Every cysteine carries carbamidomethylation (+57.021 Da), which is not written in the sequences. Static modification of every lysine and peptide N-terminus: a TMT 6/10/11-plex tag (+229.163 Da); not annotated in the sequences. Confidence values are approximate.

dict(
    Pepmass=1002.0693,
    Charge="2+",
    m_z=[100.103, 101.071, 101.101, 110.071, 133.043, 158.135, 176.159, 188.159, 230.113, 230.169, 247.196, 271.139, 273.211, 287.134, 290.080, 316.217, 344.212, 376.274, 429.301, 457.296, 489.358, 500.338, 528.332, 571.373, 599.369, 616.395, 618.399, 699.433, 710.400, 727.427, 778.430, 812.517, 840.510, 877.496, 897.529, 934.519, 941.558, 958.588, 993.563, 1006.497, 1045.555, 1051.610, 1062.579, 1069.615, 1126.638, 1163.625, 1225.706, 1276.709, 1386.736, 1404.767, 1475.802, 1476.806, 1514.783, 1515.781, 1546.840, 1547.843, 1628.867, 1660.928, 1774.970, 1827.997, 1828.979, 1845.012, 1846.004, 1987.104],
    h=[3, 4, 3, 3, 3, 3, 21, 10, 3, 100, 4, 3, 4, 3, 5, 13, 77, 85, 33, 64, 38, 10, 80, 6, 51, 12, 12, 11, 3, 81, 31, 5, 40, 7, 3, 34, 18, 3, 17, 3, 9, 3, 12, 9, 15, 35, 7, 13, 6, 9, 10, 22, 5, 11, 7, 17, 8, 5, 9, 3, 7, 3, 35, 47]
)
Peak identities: 101.071 (imm(Q)), 133.043 (imm(C(cam))), 230.113 (int TQ), 230.169 (whole tag), 271.139 (int AAQ), 287.134 (int TQG), 290.080 (int CE), 316.217 (a1+), 344.212 (b1+), 376.274 (y1+), 429.301 (a2+), 457.296 (b2+), 489.358 (y2+), 500.338 (a3+), 528.332 (b3+), 571.373 (a4+), 599.369 (b4+), 618.399 (y3+), 699.433 (a5+), 710.400 (b5-NH3+), 727.427 (b5+), 778.430 (y4+), 812.517 (a6+), 840.510 (b6+), 877.496 (y5+), 934.519 (y6+), 941.558 (b7+), 993.563 (precursor-NH3++), 1045.555 (y7-NH3+), 1051.610 (b8-H2O+), 1062.579 (y7+), 1069.615 (b8+), 1126.638 (b9+), 1163.625 (y8+), 1225.706 (b10+), 1276.709 (y9+), 1404.767 (y10+), 1475.802 (y11+), 1514.783 (b12+), 1546.840 (y12+)
Proposed peptide: NLAAQITQGVCEIK
Certainty: confident, 99%
Close rivals: none
Formula: C81[13C]8H153N21[15N]2O26S
Mass error: -2.3 ppm
Intensity explained: 80%
Cleavages seen: 13 of 13
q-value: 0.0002
From protein: VWFA domain-containing protein (NEMVEDRAFT_v1g197242, A7RHL3)
Order not fixed by the main ion series: none

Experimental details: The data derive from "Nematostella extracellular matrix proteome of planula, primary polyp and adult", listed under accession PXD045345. Organism: Nematostella vectensis. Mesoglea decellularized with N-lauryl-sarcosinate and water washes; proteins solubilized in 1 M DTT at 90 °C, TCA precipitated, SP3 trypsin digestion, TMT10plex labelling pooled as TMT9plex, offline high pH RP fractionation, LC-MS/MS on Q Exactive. Experimental condition: material: decellularized mesoglea (extracellular matrix). Enzyme used for proteolysis: trypsin. MS used: Q Exactive.